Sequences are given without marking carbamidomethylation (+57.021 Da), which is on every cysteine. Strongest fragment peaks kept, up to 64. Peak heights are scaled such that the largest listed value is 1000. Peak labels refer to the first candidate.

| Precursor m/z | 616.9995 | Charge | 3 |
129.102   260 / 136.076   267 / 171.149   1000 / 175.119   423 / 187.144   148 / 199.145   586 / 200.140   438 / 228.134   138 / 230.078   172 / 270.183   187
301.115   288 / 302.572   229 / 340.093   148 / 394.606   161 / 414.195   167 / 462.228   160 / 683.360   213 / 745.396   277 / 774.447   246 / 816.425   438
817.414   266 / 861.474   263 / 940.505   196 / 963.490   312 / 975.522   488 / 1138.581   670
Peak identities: 136.076 imm(Y) | 171.149 a2 | 175.119 y1 | 199.145 b2 | 200.140 y3-NH3++ | 228.134 internal-NL | 230.078 internal-DN | 270.183 internal-VVA | 301.115 internal-ADN | 414.195 internal-ADNL | 683.360 y12++ | 774.447 y7 | 817.414 y15-NH3++ | 861.474 y8 | 975.522 y9 | 1138.581 y10
ID: VVVADNLYNSSAEALKR
Certainty: highly likely, 90%
Error: +1.4 ppm
Intensity explained: 71%
Bond coverage: 7 of 16
Protein match: UDP-glucose 4-epimerase (ASPBRDRAFT_190464, A0A1L9UZN8)
Protein positions: 30-46

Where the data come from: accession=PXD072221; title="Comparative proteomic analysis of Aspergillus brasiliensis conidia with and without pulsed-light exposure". Sample: Aspergillus brasiliensis CBS 101740. The proteins underwent trypsin digestion. Data acquired on Q Exactive HF.